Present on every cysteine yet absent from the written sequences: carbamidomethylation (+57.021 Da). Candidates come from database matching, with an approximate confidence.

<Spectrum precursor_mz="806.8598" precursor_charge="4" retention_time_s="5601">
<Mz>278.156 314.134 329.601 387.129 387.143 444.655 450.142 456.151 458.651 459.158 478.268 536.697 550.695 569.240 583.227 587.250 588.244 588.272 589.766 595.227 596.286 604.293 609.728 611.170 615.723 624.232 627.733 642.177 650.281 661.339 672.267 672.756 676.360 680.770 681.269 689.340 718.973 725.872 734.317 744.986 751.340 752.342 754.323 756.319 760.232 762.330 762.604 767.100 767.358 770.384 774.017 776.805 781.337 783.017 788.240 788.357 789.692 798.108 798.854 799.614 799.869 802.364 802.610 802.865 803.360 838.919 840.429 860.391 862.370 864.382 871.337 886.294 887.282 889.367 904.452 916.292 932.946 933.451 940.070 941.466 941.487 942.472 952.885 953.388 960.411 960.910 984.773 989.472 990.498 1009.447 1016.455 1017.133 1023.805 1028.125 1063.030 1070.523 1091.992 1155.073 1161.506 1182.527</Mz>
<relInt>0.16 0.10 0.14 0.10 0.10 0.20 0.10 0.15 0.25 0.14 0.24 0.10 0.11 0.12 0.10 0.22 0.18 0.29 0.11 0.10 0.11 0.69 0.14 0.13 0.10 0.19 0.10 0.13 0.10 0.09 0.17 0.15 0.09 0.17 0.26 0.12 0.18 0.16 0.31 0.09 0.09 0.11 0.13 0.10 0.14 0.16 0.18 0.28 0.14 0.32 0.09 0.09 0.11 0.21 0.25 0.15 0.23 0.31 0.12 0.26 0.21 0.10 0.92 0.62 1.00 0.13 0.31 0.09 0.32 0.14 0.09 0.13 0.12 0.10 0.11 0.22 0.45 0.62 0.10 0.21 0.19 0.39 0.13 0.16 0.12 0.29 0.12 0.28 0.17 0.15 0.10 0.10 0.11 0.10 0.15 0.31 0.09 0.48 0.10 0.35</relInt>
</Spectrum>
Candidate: CPESLFQPSFLGM(ox)EVAGIHETTFNSIMK plus a calcium ion in place of two protons (+37.947 Da), site not determined (prob. 0.35)
Neutral mass: 3223.410 Da
Fragment annotation: 278.156 y2, 314.134 internal PES, 387.129 b3, 456.151 b4-H2O, 478.268 y4, 569.240 b5-H2O, 587.250 b5, 604.293 y10 2+, 689.340 y12 2+, 734.317 b6, 788.357 y21 3+, 802.364 precursor-H2O 4+, 802.610 precursor-NH3 4+, 802.865 precursor-NH3 4+ M+1, 840.429 y7, 862.370 b7, 941.466 y8, 1016.455 y18 2+, 1070.523 y9

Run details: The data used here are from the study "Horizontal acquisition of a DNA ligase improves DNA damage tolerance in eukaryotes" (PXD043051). Taxonomy: Adineta vaga. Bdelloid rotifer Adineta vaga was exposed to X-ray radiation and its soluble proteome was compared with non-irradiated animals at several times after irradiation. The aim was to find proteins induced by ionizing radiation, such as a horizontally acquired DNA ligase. Sample details: material: whole animal soluble protein extract. Digest: trypsin. Tandem mass spectra were obtained on timsTOF Pro.